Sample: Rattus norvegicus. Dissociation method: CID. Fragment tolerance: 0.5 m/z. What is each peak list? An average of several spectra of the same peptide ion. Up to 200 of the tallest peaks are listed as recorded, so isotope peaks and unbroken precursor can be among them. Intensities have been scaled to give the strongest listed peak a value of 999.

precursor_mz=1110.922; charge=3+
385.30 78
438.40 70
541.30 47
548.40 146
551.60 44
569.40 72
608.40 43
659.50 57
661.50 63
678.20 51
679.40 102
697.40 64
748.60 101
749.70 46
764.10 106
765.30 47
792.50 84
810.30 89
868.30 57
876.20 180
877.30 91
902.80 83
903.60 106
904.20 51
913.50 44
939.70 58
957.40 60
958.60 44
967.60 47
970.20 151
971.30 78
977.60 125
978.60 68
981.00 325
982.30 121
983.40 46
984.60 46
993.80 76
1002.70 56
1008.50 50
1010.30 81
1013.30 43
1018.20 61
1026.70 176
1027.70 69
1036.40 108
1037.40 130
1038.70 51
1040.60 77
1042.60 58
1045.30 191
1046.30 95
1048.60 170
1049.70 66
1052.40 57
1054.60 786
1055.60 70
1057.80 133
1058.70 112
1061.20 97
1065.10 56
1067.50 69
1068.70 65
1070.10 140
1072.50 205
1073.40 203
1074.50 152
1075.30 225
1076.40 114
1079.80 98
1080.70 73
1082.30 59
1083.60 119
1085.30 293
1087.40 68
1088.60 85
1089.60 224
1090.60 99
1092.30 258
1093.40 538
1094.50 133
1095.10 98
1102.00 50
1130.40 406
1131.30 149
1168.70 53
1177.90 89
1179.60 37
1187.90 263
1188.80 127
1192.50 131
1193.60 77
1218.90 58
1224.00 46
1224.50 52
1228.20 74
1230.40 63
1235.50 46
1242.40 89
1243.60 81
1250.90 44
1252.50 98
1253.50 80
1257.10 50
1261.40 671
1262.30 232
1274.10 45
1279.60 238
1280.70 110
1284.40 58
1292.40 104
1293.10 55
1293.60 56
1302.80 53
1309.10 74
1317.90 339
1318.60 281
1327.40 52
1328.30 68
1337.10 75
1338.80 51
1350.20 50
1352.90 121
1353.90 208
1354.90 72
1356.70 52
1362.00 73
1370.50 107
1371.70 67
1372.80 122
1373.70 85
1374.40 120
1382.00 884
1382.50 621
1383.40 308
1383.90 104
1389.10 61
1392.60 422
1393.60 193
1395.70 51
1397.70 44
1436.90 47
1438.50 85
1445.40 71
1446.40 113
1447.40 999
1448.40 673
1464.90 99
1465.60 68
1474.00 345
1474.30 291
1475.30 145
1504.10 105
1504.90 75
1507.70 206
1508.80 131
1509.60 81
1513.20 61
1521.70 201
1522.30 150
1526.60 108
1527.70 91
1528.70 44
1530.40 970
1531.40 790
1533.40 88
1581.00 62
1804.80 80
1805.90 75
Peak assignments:
- 385.30: y3
- 438.40: b5
- 548.40: y4
- 569.40: b6
- 608.40: b7-H2O
- 661.50: y5
- 679.40: b8-H2O
- 697.40: b8
- 748.60: y6
- 749.70: y6 M+1
- 764.10: b15++
- 792.50: b9-H2O or y21+++
- 810.30: b9
- 902.80: y24+++ or y16++
- 957.40: b10
- 958.60: b10 M+1
- 970.20: b19++
- 977.60: y8
- 978.60: y8 M+1
- 981.00: y17++
- 1026.70: b20++
- 1045.30: y18++
- 1054.60: y29+++ or b11-H2O
- 1061.20: b21-H2O++
- 1070.10: b21++
- 1072.50: b11
- 1088.60: y9-NH3
- 1130.40: y20++
- 1177.90: b23++
- 1187.90: y21++
- 1192.50: y10
- 1193.60: y10 M+1
- 1228.20: b24++
- 1261.40: y22++
- 1279.60: y11
- 1280.70: y11 M+1
- 1292.40: b25++
- 1317.90: y23++
- 1382.00: y25++
- 1392.60: y12 or b27++
- 1447.40: y26++
- 1464.90: b28-H2O++
- 1474.00: b28++
- 1504.10: y27++
- 1507.70: y13
- 1508.80: y13 M+1
- 1530.40: b29++
- 1581.00: y29++
- 1804.80: y16
- 1805.90: y16 M+1
Likeliest peptide: LGPGIMGAIFDGIQRPLSDISSQTQSIYIPR (confidence 99%)
Modified residues: none
Calculated mass: 3329.7442 Da
Matched intensity: 44%
Bond coverage: 22 of 30
Order taken from the database: L1-G2, P3-G4, G7-A8, G12-I13, P16-S18, S22-Q23, P30-R31